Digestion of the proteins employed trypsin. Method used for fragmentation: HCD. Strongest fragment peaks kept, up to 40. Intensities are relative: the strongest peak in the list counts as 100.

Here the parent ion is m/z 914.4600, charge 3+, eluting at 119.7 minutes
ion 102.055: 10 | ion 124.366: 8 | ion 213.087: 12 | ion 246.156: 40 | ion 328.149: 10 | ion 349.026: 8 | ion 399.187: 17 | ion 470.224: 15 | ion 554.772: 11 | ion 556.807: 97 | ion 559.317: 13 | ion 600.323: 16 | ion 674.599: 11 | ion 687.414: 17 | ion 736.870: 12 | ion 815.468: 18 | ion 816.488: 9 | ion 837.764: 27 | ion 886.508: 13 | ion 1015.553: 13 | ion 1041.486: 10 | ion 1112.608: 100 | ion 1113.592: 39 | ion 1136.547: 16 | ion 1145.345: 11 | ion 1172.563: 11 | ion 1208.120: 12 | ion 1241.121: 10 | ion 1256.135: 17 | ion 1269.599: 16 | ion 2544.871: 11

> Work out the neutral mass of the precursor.
Subtract 1.00728 from the m/z and multiply the result by 3: 2740.358 Da.

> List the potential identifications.
[Acetyl]-TSPAAAQSREIDC[Carbamidomethyl]LSPEAQKLAEAR - almost certain, 99%

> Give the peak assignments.
102.06 [imm. E], 213.09 [b2-H2O], 246.16 [y2], 328.15 [b3], 399.19 [b4], 470.22 [b5], 556.81 [y10++], 559.32 [y5], 600.32 [y11++], 687.41 [y6], 736.87 [y13++], 815.47 [y7], 886.51 [y8], 1015.55 [y9], 1041.49 [b10], 1112.61 [y10], 1256.14 [y23++], 1269.60 [b12]

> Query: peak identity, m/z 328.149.
The peak at m/z 328.149 is b3: the first 3 residues (TSP), charge 1+.